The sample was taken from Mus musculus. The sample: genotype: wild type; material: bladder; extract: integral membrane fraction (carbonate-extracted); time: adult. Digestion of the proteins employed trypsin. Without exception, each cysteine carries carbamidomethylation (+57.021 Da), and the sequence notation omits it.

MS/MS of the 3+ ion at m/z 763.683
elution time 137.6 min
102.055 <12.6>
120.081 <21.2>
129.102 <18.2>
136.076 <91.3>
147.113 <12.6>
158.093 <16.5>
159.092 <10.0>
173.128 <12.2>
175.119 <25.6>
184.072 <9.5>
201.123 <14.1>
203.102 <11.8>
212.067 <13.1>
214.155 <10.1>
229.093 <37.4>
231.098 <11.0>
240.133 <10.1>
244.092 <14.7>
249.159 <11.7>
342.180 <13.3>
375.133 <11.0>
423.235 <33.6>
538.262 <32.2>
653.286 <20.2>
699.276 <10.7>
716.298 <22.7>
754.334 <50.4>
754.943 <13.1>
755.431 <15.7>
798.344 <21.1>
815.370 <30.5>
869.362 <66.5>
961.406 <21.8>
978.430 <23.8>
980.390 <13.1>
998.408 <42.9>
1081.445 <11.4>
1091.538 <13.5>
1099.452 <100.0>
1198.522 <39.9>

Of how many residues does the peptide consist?
A total of 19 residues.

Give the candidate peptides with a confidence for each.
NNIDQMVYIVTEDTDDFTR (near certain, 99%)

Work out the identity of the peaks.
{"102.055": "imm(E)", "120.081": "imm(F)", "136.076": "imm(Y)", "158.093": "y1-NH3", "173.128": "VT-CO internal", "175.119": "y1", "201.123": "VT internal", "203.102": "TE-CO internal", "212.067": "b2-NH3", "229.093": "b2", "231.098": "TE internal", "244.092": "DQ internal", "342.180": "b3", "375.133": "DQM internal", "423.235": "y3", "538.262": "y4", "653.286": "y5", "699.276": "b6-NH3", "716.298": "b6", "754.334": "y6", "798.344": "b7-NH3", "815.370": "b7", "869.362": "y7", "961.406": "b8-NH3", "978.430": "b8", "980.390": "y8-H2O", "998.408": "y8", "1081.445": "y9-H2O", "1099.452": "y9", "1198.522": "y10"}

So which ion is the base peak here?
The signal at m/z 1099.452 corresponds to y9, namely the last 9 residues (TEDTDDFTR), charge 1+.

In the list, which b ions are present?
b2, b3, b6, b7 and b8.

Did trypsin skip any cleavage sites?
No site was missed.